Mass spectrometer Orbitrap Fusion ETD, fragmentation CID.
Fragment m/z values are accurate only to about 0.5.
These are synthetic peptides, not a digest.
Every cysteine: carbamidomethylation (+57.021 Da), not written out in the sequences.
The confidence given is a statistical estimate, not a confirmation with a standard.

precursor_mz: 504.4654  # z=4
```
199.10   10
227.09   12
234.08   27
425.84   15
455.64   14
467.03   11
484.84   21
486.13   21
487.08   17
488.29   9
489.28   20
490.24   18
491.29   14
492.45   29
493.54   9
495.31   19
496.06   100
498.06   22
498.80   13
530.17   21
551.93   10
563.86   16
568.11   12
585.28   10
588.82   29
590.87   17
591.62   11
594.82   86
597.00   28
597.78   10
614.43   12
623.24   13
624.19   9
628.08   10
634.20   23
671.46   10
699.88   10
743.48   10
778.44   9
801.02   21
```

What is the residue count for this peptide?
18 residues.

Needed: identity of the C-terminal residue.
Lysine [K].

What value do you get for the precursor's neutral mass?
From (m/z − 1.00728) × 4 we get 2013.832 Da.

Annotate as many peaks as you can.
y2 = 234.08 | y5 = 623.24 | y8++ = 495.31 | y9++ = 563.86 | y10++ = 614.43 | y11++ = 671.46 | y12++ = 699.88 | y13++ = 743.48 | y13+++ = 496.06 | y14++ = 801.02 | b2 = 227.09 | b5 = 530.17 | b16+++ = 594.82 | a2 = 199.10

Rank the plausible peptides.
PESTDSGNTHQTHMEESK (99%)

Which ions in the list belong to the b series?
b2, b5 and b16.

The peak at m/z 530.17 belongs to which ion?
The peak at m/z 530.17 is the ion b5, which here means the first 5 residues (PESTD), charge 1+.

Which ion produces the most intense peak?
The identity of the m/z 496.06 peak is y13+++: the last 13 residues (SGNTHQTHMEESK), charge 3+.

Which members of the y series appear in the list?
y2, y5, y8, y9, y10, y11, y12, y13 and y14.